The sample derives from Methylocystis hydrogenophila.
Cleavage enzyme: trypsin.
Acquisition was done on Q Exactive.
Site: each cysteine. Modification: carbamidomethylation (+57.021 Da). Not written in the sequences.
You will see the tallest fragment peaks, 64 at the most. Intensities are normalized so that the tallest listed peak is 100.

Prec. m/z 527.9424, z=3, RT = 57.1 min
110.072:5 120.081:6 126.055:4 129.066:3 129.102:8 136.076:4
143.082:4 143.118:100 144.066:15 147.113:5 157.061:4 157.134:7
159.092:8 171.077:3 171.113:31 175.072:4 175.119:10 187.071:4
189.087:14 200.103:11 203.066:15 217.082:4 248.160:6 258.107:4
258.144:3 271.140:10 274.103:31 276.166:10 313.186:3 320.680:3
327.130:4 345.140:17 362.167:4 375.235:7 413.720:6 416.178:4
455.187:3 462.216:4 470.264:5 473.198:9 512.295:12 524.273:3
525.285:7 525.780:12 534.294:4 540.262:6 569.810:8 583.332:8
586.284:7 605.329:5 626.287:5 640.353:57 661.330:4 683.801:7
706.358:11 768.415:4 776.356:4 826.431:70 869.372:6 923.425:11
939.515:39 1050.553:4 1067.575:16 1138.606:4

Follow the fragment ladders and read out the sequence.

The 3+ precursor at m/z 527.9424 corresponds to a neutral mass of 1580.805 Da.

With water plus a proton (19.018) as the starting point, the y ladder from the C-terminus reads:
y1 175.119: +156.101 = R
y2 276.166: +101.047 = T
y3 375.235: +99.069 = V
y4 512.295: +137.060 = H
y5 583.332: +71.037 = A
y6 640.353: +57.021 = G
y7 826.431: +186.078 = W
y8 939.515: +113.084 = L/I
y9 1067.575: +128.060 = Q
y10 1138.606: +71.031 = A
Remainder from the last y ion to MH+: 443.21 = a gap that this step does not resolve

b series, read from the N-terminus, starting from a proton (1.007):
b2 171.113: +170.106 = a gap that could be A + V, or G + L/I
b3 258.144: +87.031 = S

b 258.144 plus y 1138.606 differs from the neutral mass plus two protons by 186.07 = a gap that could be W, or A + D, or E + G

These steps get as far as [170.106 Da]S[186.07 Da]AQLWGAHVTR, leaving the gaps open. Read L as L or I.

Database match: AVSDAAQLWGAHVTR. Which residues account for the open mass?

170.106 Da is AV, whose residues add up to 170.106.
186.07 Da is DA, whose residues add up to 186.064.
Calculated mass 1580.806 Da; observed 1580.805 Da.

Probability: 99%
Fragment assignments: 110.072 is imm H | 129.066 is int(GA) | 143.082 is int(AA) | 143.118 is a2 | 159.092 is imm W | 171.113 is b2 | 175.072 is int(SD-CO) | 175.119 is y1 | 187.071 is int(DA) | 200.103 is int(AQ) | 203.066 is int(SD) | 258.107 is int(DAA) | 258.144 is b3 | 271.140 is int(AAQ) | 274.103 is int(SDA) | 276.166 is y2 | 313.186 is int(AQL) | 320.680 is y6 2+ | 345.140 is int(SDAA) | 375.235 is y3 | 413.720 is y7 2+ | 470.264 is y8 2+ | 512.295 is y4 | 525.285 is y9-H2O 2+ | 525.780 is y9-NH3 2+ | 534.294 is y9 2+ | 569.810 is y10 2+ | 583.332 is y5 | 605.329 is y11 2+ | 640.353 is y6 | 706.358 is y13 2+ | 826.431 is y7 | 939.515 is y8 | 1050.553 is y9-NH3 | 1067.575 is y9 | 1138.606 is y10